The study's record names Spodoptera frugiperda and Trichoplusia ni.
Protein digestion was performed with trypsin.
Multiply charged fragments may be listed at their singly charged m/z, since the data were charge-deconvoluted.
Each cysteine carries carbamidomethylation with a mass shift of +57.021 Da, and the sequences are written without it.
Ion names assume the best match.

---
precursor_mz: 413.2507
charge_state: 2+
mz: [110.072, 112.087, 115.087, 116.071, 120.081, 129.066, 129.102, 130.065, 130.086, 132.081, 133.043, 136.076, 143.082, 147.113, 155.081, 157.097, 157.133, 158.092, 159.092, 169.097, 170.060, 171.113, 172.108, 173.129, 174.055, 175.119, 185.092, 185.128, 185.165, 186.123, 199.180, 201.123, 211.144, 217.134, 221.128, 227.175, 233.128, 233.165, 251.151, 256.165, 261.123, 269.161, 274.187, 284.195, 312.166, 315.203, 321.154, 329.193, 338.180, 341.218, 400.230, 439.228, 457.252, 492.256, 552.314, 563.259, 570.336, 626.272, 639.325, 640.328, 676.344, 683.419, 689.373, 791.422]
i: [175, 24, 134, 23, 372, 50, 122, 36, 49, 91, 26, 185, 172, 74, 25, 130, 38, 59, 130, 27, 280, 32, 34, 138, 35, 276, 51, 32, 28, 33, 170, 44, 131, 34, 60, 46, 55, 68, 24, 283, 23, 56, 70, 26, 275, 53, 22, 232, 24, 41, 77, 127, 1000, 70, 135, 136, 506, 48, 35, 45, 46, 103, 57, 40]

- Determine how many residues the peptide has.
  It contains 9 residues.

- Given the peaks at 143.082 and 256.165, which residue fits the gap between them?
  Gap of 113.083 observed, consistent with residue mass 113.084 for leucine or isoleucine (L/I).

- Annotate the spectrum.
  175.12 (y1); 329.19 (y3); 400.23 (y4); 457.25 (y5); 570.34 (y6); 683.42 (y7); 143.08 (b2); 256.17 (b3); 158.09 (y1-NH3); 312.17 (y3-NH3); 115.09 (a2); 129.07 (int. GA); 155.08 (int. PG); 157.13 (int. AL-CO); 169.10 (int. AP); 171.11 (int. LG); 185.13 (int. AL); 199.18 (int. LL-CO); 227.18 (int. LL); 284.20 (int. LLG); 112.09 (imm(R-NH3))

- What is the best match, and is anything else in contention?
  AALLGAPGR
Match confidence: high
Competing matches: none found

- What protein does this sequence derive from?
  PAX3- and PAX7-binding protein 1 (LOC118262638, A0A9R0DUF7, Spodoptera frugiperda), residues 171 to 179; number of other genes with the same peptide: 2.

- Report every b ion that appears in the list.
  b2 and b3.